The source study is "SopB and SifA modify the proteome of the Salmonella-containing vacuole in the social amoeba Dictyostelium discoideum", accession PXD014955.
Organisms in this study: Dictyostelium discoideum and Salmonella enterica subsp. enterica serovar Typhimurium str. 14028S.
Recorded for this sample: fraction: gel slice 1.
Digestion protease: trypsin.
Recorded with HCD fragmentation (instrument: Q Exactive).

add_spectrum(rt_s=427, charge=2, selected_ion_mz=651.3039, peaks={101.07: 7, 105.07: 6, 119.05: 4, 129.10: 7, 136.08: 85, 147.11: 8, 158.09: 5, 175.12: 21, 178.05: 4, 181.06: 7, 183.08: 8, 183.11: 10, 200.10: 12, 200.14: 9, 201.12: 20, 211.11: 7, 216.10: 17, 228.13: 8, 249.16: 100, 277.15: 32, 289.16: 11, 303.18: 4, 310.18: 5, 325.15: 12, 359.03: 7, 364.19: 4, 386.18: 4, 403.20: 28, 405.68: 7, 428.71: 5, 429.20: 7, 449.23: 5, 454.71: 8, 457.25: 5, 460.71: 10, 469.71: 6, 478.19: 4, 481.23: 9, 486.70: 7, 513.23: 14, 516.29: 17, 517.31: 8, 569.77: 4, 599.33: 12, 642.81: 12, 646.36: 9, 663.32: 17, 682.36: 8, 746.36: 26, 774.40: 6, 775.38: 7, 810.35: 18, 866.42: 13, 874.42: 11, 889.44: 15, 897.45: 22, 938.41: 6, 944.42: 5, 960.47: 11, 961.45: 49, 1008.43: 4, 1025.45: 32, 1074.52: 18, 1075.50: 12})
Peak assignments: y1 = 175.12, y2 = 289.16, y3 = 403.20, y4 = 516.29, y5 = 663.32, y6 = 810.35, y6^2 = 405.68, y7 = 938.41, y7^2 = 469.71, y8 = 1025.45, y8^2 = 513.23, y9^2 = 569.77, b2 = 277.15, b3 = 364.19, y1-NH3 = 158.09, y3-NH3 = 386.18, y5-CH4SO = 599.33, y6-CH4SO = 746.36, y7-CH4SO = 874.42, y8-CH4SO = 961.45, y8-NH3 = 1008.43, y8-CH4SO^2 = 481.23, a2 = 249.16, internal LS-H2O = 183.11, internal IN-CO = 200.14, internal LS = 201.12, internal SQ = 216.10, internal IN = 228.13, imm(Q) = 101.07, imm(Y) = 136.08
Match: YLSQM(ox)M(ox)INNR
P(correct): 0.99
Competing matches: -
PTMs: oxidation on M5 and oxidation on M6 | Mass error: +2.2 ppm | Share of listed intensity explained: 67% | From protein: CTL-like protein DDB_G0274487 (DDB_G0274487, Q869R1) | Protein positions: 394-403 | Taxon: Dictyostelium discoideum